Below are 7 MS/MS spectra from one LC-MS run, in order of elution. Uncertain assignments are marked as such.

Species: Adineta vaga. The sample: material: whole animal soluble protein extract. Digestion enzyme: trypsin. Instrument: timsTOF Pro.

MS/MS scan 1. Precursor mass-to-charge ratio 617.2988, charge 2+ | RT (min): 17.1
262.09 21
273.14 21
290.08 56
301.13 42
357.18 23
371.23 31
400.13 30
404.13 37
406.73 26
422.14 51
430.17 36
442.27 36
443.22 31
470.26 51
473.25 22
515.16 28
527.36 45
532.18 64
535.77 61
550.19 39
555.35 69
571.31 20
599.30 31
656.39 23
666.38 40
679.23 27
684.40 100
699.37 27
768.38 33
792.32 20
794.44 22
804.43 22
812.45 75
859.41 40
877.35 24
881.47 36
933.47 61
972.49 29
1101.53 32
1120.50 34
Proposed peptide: YHETMQSLPK (0.80)
Neutral mass: 1232.583 Da
Peak labels:
* 933.47 = y8
* 535.77 = y9^2
* 301.13 = b2
* 430.17 = b3
* 877.35 = b7
* 804.43 = y7
* 273.14 = a2

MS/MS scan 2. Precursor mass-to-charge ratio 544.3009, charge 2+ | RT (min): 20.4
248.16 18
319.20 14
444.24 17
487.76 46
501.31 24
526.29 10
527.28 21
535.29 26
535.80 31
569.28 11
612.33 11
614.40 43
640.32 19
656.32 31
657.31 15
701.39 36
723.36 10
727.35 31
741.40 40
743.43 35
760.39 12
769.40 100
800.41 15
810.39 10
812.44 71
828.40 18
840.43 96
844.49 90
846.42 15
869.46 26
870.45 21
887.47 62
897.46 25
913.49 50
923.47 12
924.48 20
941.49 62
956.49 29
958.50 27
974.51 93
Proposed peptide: LSWRPEATK (0.95)
Intensity explained: 63%; Neutral mass: 1086.587 Da
Peak labels:
* 769.40 = b6
* 840.43 = b7
* 974.51 = y8
* 812.44 = a7
* 887.47 = y7
* 941.49 = b8
* 913.49 = a8
* 487.76 = y8^2
* 701.39 = y6
* 535.80 = parent-18^2+i
* 956.49 = y8-18
* 535.29 = parent-18^2
* 869.46 = y7-18
* 527.28 = y5-18
* 870.45 = y7-17
* 248.16 = y2
* 444.24 = y7^2
* 319.20 = y3
* 923.47 = b8-18
* 569.28 = internal-WRPE

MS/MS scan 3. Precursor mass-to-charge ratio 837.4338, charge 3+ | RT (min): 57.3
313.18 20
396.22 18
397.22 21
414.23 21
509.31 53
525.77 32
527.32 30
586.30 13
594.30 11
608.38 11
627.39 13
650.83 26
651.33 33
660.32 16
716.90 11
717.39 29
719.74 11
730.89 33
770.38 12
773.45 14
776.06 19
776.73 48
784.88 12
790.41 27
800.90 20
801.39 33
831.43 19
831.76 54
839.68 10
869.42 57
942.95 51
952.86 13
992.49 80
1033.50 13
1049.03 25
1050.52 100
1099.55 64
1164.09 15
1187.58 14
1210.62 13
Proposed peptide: [-17.0265]-QELDAKPREIHHYHEKIVER (0.35)
Neutral mass: 2509.280 Da
Peak labels:
* 1050.52 = b9
* 869.42 = b14^2
* 831.76 = parent-17^3
* 730.89 = y11^2
* 651.33 = b11^2+i
* 525.77 = b9^2
* 650.83 = b11^2
* 800.90 = b13^2
* 831.43 = parent-18^3
* 773.45 = y6
* 627.39 = y5-17
* 1033.50 = b9-17
* 1210.62 = y9

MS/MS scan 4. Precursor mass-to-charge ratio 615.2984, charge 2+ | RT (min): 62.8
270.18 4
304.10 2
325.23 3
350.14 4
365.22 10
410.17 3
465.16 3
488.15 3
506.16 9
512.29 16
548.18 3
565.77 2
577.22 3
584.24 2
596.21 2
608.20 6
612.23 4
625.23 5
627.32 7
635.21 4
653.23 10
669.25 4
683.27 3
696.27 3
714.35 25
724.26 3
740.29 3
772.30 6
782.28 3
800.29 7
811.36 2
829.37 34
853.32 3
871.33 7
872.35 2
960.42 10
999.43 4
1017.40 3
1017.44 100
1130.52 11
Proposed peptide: VIGMDADYFAK (0.85)
Intensity explained: 61%; Neutral mass: 1228.582 Da
Peak labels:
* 1017.44 = y9
* 829.37 = y7
* 714.35 = y6
* 1130.52 = y10
* 960.42 = y8
* 365.22 = y3
* 350.14 = internal-ADY
* 999.43 = y9-18
* 270.18 = b3
* 465.16 = internal-DADY
* 811.36 = y7-18
* 304.10 = internal-GMD

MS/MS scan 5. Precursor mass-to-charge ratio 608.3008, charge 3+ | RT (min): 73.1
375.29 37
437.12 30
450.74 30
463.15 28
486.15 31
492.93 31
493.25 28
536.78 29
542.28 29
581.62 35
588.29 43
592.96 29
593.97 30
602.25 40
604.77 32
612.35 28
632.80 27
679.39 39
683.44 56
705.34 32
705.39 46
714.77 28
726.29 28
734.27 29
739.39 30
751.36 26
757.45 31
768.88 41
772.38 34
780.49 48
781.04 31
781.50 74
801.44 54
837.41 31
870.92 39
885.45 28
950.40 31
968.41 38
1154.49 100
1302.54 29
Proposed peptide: unknown
Neutral mass: 1821.881 Da

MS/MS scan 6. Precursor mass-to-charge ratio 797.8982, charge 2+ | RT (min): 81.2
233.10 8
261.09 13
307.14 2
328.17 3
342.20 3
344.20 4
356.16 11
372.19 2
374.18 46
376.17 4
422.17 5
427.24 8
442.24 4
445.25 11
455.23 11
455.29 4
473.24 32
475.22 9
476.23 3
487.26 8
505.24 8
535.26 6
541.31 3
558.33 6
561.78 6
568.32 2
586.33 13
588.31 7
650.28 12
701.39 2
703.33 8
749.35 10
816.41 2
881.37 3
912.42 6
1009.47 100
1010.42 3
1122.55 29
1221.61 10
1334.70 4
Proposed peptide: unassigned
Neutral mass: 1593.782 Da

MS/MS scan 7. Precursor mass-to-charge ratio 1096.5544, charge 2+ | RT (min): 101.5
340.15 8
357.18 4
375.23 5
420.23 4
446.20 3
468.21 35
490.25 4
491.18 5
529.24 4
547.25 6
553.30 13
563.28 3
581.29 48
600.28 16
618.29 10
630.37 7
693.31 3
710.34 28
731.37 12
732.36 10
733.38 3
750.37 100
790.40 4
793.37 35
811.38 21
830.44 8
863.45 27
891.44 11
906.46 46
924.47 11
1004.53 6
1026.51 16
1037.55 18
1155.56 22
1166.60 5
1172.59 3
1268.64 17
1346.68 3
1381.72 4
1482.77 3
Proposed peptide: [+42.0106]-ASNFTALVENVITC[+57.0215]PIC[+57.0215]LK (0.90)
Intensity explained: 6%; Neutral mass: 2191.094 Da
Peak labels:
* 891.44 = y7
* 630.37 = y5
* 1004.53 = y8
* 790.40 = y6
* 420.23 = y3
* 1346.68 = y11